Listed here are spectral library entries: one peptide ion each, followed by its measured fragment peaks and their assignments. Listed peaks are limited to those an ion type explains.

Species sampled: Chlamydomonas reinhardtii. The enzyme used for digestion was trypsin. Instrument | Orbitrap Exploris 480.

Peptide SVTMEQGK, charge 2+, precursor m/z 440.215
147.113 84 y1
158.093 29 QG-CO internal
159.113 999 a2
186.088 160 QG internal
186.124 30 y2-H2O
187.108 195 b2
204.134 136 y2
205.101 80 TM-CO internal
233.096 50 TM internal
314.184 50 y3-H2O
315.168 65 y3-NH3
332.193 83 y3
362.140 42 TME internal
431.212 55 p-H2O^2+
443.225 92 y4-H2O
461.236 144 y4
592.276 159 y5
675.314 30 y6-H2O
676.296 31 b6
693.325 770 y6
Match probability: 0.99

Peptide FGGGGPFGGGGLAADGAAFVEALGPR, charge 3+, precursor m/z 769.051
171.113 239 GL internal
175.120 361 y1
244.093 220 ADG internal
312.167 109 y3-NH3
315.131 156 AADG internal
329.194 459 y3
442.278 202 y4
513.314 436 y5
620.283 171 b7
642.358 866 y6
741.428 842 y7
848.371 252 b11
888.495 999 y8
933.463 113 a12
943.443 148 b12-H2O
959.535 762 y9
961.449 424 b12
1014.477 119 b13-H2O
1030.566 111 y10
1032.490 417 b13
1087.596 214 y11
1202.618 251 y12
1273.655 104 y13
1275.580 123 b16
1417.651 121 b18
Match probability: 0.99

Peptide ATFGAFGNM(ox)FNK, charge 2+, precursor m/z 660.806
155.082 124 b2-H2O
173.092 283 b2
261.156 148 y2
276.135 317 FGA internal
302.150 254 b3-H2O
306.145 102 TFG internal
359.172 125 b4-H2O
377.182 152 b4
408.224 152 y3
420.226 71 a5
430.210 135 b5-H2O
437.201 107 y7^2+
448.221 75 b5
466.178 73 FGNM(ox) internal
555.260 84 y4
574.764 131 y10^2+
669.303 143 y5
726.325 843 y6
809.395 540 y7-CH4SO
873.393 961 y7
880.431 226 y8-CH4SO
937.452 561 y9-CH4SO
944.430 401 y8
1001.453 999 y9
1084.520 248 y10-CH4SO
1148.524 317 y10
Match probability: 0.99

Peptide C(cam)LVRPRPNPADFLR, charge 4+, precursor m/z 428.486
158.093 53 y1-NH3
175.119 333 y1
235.108 76 DF-CO internal
246.127 87 a2
263.104 52 DF internal
271.177 66 y2-NH3
274.123 25 b2
288.204 112 y2
331.853 43 b8^3+
383.218 26 b6-NH3^2+
391.729 40 b6^2+
435.273 185 y3
479.940 68 y12^3+
488.761 306 b8-NH3^2+
497.275 999 b8^2+
517.637 83 y13^3+
532.289 26 y4-H2O
550.300 383 y4
591.827 23 y10^2+
621.338 50 y5
638.835 55 b11^2+
718.392 27 y6
Match probability: 0.99

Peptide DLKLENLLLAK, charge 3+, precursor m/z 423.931
147.113 766 y1
199.181 160 LL-CO internal
200.140 234 y2-H2O
201.124 706 a2
218.150 999 y2
227.176 171 LL internal
229.119 137 b2
331.234 823 y3
357.179 91 LEN internal
357.214 85 b3
371.231 72 KLE internal
444.318 590 y4
452.288 93 b4-H2O
470.298 133 b4
512.828 62 y9-NH3^2+
553.336 126 b10-H2O^2+
581.330 113 b5-H2O
599.344 218 b5
671.450 56 y6
696.361 160 b6-NH3
713.383 334 b6
800.490 57 y7
826.468 67 b7
896.555 68 y8-NH3
Match probability: 0.99